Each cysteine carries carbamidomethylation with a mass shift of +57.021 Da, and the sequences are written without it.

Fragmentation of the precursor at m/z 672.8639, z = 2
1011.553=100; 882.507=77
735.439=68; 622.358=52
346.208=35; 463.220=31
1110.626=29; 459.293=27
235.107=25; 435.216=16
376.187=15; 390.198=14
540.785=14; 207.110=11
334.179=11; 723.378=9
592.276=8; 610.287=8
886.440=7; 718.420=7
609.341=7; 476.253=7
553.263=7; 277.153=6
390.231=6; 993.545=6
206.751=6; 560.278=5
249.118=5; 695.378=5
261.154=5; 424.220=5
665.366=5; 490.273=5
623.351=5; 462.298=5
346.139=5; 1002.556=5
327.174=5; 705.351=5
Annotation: 346.208 -> y3, 459.293 -> y4, 622.358 -> y5, 735.439 -> y6, 882.507 -> y7, 1011.553 -> y8, 1110.626 -> y9, 235.107 -> b2, 334.179 -> b3, 463.220 -> b4, 610.287 -> b5, 723.378 -> b6, 886.440 -> b7, 718.420 -> y6-NH3, 993.545 -> y8-H2O, 592.276 -> b5-H2O, 705.351 -> b6-H2O, 207.110 -> a2, 695.378 -> a6, 277.153 -> int(LY), 376.187 -> int(FVE), 424.220 -> int(FLY), 476.253 -> int(YLAQ), 553.263 -> int(EFLY)
Interpretation: SFVEFLYLAQK (confidence 99%)
Modified residues: none
Chemical formula: C66H97N13O17
Explained intensity: 83%
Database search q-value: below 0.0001
Residues whose order the peaks leave open: S1-F2, A9-K11

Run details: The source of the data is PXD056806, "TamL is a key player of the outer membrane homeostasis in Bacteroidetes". The sample was sourced from Flavobacterium johnsoniae. Sample details: medium: CYE medium. Digestion was done with trypsin. Instrument | timsTOF Pro.